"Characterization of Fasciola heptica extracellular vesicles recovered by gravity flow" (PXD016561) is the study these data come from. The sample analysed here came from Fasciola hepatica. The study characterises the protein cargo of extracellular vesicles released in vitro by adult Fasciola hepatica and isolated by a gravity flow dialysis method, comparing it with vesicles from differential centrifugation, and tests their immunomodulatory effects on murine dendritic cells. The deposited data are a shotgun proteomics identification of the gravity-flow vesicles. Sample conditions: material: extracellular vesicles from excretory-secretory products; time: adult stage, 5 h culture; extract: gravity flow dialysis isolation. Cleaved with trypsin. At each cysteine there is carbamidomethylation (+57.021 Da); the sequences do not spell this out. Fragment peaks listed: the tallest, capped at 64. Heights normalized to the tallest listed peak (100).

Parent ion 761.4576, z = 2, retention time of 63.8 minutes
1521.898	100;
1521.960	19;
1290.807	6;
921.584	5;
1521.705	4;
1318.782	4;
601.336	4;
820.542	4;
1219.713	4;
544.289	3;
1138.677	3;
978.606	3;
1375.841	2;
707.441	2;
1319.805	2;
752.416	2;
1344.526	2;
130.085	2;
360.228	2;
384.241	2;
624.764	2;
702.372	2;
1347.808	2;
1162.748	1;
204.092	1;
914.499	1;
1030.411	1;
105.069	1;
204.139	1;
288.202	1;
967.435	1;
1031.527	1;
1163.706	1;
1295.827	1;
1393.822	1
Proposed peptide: LNRPLLITGPSGVGK
Assignment confidence: very strong
Precursor error: -2.1 ppm
Share of listed intensity explained: 69%
Backbone bonds with an ion: 7 of 14
Protein match: ATP-binding cassette sub-family D member 4 (D915_008838, A0A4E0R2E0)
Organism: Fasciola hepatica
Neutral mass: 1520.901 Da
Stretches of unproven order: L1-R3, P4-I7, P10-S11, G14-K15
Assigned peaks: [(130.085, "y1-NH3"), (360.228, "y4"), (384.241, "b3"), (601.336, "y7"), (702.372, "y8"), (820.542, "b7"), (921.584, "b8"), (978.606, "b9"), (1138.677, "y12"), (1219.713, "b12"), (1318.782, "b13"), (1521.898, "p")]